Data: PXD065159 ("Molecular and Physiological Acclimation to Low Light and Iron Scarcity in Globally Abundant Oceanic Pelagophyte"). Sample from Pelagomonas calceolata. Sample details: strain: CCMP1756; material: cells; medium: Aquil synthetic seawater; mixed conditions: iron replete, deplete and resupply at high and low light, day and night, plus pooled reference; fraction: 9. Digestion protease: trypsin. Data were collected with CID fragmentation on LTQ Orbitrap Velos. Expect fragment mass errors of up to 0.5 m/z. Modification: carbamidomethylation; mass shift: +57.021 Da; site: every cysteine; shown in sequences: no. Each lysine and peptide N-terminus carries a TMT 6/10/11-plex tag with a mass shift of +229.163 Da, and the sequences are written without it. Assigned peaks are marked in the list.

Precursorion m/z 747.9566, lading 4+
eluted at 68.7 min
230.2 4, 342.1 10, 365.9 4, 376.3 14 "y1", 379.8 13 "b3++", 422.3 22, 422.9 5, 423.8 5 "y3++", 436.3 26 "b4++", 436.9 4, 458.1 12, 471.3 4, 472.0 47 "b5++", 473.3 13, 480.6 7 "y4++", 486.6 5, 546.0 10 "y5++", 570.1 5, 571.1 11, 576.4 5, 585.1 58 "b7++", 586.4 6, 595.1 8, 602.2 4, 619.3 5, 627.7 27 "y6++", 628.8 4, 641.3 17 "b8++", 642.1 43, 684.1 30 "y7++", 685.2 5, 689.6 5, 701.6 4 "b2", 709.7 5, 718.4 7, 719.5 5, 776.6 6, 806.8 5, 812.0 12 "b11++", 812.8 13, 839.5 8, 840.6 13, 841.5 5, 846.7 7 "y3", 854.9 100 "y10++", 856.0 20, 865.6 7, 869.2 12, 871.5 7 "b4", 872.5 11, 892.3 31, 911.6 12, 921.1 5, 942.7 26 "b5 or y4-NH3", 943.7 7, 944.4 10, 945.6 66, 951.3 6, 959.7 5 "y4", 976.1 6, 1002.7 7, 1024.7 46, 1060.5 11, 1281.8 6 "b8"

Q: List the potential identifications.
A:
1. KNGLAPEIPEDLYMLIKK (confident, 99%)